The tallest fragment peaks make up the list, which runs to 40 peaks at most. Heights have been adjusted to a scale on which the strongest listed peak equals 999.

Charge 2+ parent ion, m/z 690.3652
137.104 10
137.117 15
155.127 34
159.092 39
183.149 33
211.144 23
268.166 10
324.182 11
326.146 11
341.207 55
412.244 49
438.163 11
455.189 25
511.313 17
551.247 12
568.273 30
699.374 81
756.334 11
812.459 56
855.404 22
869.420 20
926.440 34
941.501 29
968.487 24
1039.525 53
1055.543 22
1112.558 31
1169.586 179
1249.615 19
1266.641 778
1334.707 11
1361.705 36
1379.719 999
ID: LPGGNEIGMVAWK[+8.0142] 0.99
Elemental formula: C56[13C]6H98N14[15N]2O17S; Calculated monoisotopic mass: 1378.7159 Da; Matched intensity: 95%; Cleavages seen: 11 of 12; Protein match: Acetyl-CoA carboxylase 1 (ACACA, Q13085); Location: 1651-1663; Protein's organism: Homo sapiens; Precursor neutral mass: 1378.716 Da; Order not shown by the fragments: G8-M9
Assigned peaks: 137.117 [y1-H2O], 155.127 [y1], 159.092 [W immonium], 183.149 [a2], 211.144 [b2], 268.166 [b3], 324.182 [y2-NH3], 326.146 [PGGN internal], 341.207 [y2], 412.244 [y3], 455.189 [PGGNE internal], 511.313 [y4], 551.247 [b6-NH3], 568.273 [b6], 699.374 [y6], 812.459 [y7], 869.420 [b9], 941.501 [y8], 968.487 [b10], 1039.525 [b11], 1055.543 [y9], 1112.558 [y10], 1169.586 [y11], 1249.615 [y12-NH3], 1266.641 [y12], 1379.719 [precursor]

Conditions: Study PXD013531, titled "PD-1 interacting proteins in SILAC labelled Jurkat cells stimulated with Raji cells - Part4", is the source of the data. The sample was sourced from Homo sapiens. Recorded for this sample: strain: Jurkat T cells with heavy-labelled Raji B cells; material: PD-1-OST affinity-purified complexes from cell lysate; extract: Strep-Tactin affinity purification. Enzyme used for proteolysis: trypsin. Acquired on Orbitrap Fusion Lumos. Fragment m/z values are singly charged equivalents where a charge could be assigned, and as recorded otherwise.